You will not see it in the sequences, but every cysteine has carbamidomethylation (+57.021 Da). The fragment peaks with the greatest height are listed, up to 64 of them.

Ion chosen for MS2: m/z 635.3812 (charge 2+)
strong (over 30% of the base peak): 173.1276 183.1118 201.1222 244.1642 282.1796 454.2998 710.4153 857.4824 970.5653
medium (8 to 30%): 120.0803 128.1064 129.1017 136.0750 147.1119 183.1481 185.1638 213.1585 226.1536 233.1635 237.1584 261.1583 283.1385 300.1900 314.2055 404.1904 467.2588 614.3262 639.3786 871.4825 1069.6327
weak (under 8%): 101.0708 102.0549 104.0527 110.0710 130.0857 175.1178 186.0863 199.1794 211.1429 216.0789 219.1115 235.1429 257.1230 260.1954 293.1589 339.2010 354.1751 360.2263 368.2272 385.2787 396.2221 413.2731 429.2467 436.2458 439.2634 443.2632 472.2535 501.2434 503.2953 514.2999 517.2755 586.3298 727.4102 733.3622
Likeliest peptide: VTVLFAGQPIPK (0.99)
Molecular formula: C61H100N14O15
Explained intensity: 82%
Protein: Filamin B (FLNB, A0A671XTP3)
Protein positions: 337-348
Order not fixed by the main ion series: V1-T2, G7-Q8, P9-I10
Assigned peaks: 101.0708 -> imm. Q; 120.0803 -> imm. F; 129.1017 -> y1-H2O; 130.0857 -> y1-NH3; 147.1119 -> y1; 173.1276 -> a2; 183.1118 -> b2-H2O; 183.1481 -> internal-PI-CO; 185.1638 -> internal-VL-CO; 186.0863 -> internal-GQ; 201.1222 -> b2; 211.1429 -> internal-PI; 213.1585 -> internal-VL; 219.1115 -> internal-FA; 226.1536 -> y2-H2O; 233.1635 -> internal-LF-CO; 244.1642 -> y2; 257.1230 -> internal-AGQ; 261.1583 -> internal-LF; 282.1796 -> b3-H2O; 283.1385 -> internal-GQP; 300.1900 -> b3; 314.2055 -> internal-TVL; 339.2010 -> internal-QPI; 354.1751 -> internal-AGQP; 360.2263 -> internal-VLF; 385.2787 -> a4; 396.2221 -> internal-GQPI; 404.1904 -> internal-FAGQ; 413.2731 -> b4; 429.2467 -> y8²⁺; 454.2998 -> y4; 639.3786 -> y6; 710.4153 -> y7; 857.4824 -> y8; 970.5653 -> y9; 1069.6327 -> y10

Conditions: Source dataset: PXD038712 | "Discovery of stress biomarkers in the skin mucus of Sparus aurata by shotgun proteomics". Biological source: Sparus aurata. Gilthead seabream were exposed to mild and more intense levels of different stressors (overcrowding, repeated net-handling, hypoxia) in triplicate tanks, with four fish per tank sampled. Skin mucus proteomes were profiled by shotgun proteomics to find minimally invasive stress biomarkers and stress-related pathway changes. Sample conditions: material: skin mucus; treatment: hypoxia. The proteins had been digested by trypsin. The measurements were made on Q Exactive.